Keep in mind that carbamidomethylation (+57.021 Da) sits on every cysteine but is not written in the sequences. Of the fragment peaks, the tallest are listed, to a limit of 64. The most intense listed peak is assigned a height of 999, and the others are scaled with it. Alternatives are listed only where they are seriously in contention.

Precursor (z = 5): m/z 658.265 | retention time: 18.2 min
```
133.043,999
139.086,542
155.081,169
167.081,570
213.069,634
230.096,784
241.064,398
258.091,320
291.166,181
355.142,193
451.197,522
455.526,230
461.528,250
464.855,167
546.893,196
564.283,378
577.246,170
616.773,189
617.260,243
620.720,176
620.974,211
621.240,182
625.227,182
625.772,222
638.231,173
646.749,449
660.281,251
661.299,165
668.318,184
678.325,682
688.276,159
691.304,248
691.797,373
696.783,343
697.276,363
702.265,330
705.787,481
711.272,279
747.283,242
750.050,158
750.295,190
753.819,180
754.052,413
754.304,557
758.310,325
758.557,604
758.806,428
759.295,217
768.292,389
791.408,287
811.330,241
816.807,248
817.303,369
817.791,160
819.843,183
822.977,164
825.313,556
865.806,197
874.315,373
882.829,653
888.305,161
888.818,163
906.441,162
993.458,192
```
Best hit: CPPGFTQHHTSCIDNNECTSDINLCGSK, carrying a calcium ion in place of two protons (+37.947 Da) at an undetermined site, probability 90%
Measured neutral mass: 3286.289 Da
Matched peaks:
* 133.04 = a1
* 230.10 = a2
* 678.33 = y6
* 882.83 = y15^2+
* 825.31 = y14^2+
* 451.20 = y4
* 705.79 = b12^2+
* 768.29 = y13^2+
* 564.28 = y5
* 874.32 = y15-NH3^2+
* 817.30 = y14-NH3^2+ isotope
* 697.28 = b12-NH3^2+
* 696.78 = b12-H2O^2+
* 702.27 = y12-H2O^2+
* 258.09 = b2
* 791.41 = y7
* 711.27 = y12^2+
* 660.28 = b6
* 816.81 = y14-NH3^2+
* 617.26 = b11-NH3^2+
* 811.33 = b14-NH3^2+
* 625.77 = b11^2+
* 759.30 = y13-H2O^2+
* 546.89 = b14^3+
* 355.14 = b3
* 993.46 = y9
* 616.77 = b11-H2O^2+
* 668.32 = internal-PGFTQH
* 819.84 = b14^2+
* 291.17 = y3
* 753.82 = b13-NH3^2+
* 155.08 = internal-PG
* 661.30 = y6-NH3
* 906.44 = y8

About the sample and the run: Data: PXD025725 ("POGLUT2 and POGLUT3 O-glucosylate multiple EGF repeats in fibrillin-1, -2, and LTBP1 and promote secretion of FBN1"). The sample was obtained from Homo sapiens. Recorded for this sample: strain: HEK293T; material: recombinant protein purified from conditioned medium; genotype: POGLUT2 and POGLUT3 double knockout; protein: FBN1 C-terminal fragment. Enzyme used for proteolysis: trypsin. The instrument was Q Exactive, and the fragmentation method was HCD.